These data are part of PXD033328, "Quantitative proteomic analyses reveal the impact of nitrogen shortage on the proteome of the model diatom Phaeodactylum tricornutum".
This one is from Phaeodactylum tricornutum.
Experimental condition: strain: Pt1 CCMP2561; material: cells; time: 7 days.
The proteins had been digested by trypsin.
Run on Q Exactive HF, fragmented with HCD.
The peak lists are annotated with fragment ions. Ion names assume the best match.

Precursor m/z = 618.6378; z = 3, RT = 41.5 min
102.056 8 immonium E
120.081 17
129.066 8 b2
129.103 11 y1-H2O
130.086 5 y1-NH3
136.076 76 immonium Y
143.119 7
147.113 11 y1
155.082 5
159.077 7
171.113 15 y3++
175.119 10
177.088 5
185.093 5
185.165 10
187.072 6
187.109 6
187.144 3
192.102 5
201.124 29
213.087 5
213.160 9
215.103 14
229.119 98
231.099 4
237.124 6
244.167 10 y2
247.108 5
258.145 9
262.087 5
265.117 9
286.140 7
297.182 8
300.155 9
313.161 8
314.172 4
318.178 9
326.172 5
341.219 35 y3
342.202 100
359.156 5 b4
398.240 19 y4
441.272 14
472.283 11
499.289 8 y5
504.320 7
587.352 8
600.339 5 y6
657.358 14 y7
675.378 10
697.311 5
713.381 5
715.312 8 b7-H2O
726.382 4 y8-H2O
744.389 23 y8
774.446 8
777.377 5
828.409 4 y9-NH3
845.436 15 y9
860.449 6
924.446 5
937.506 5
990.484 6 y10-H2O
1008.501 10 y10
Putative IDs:
  AGETC[+57.0215]TLIYTSGTTGPPK (99%)
Molecular formula: C79H128N20O29S | Bond coverage: 12 of 17 | Organism: Phaeodactylum tricornutum